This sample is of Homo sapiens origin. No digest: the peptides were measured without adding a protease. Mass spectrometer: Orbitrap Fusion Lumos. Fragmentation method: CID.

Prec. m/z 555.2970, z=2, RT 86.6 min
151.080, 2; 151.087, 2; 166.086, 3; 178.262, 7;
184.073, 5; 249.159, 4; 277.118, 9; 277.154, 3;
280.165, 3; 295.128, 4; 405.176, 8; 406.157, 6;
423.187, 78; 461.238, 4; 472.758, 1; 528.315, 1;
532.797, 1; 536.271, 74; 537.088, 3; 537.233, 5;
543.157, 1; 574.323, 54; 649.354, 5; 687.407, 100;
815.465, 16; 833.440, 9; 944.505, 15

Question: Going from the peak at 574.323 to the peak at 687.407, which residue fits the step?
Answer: For a gap of 113.084, the match is leucine or isoleucine (L/I), with residue mass 113.084.

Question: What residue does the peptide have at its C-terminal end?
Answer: F (phenylalanine).

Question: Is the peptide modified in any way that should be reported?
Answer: No modifications to list.

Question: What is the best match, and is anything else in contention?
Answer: LYPSIIQEF (confident)

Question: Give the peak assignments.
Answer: 166.086 y1 | 249.159 a2 | 277.118 y2-H2O | 277.154 b2 | 295.128 y2 | 405.176 y3-H2O | 406.157 y3-NH3 | 423.187 y3 | 461.238 b4 | 536.271 y4 | 574.323 b5 | 649.354 y5 | 687.407 b6 | 815.465 b7 | 833.440 y7 | 944.505 b8

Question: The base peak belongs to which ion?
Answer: Assignment for m/z 687.407: b6, i.e. the first 6 residues (LYPSII), charge 1+.

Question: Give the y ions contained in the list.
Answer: y1, y2, y3, y4, y5 and y7.

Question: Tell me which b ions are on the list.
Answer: b2, b4, b5, b6, b7 and b8.

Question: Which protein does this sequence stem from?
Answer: DNA polymerase alpha catalytic subunit (POLA1, P09884), residues 864 to 872.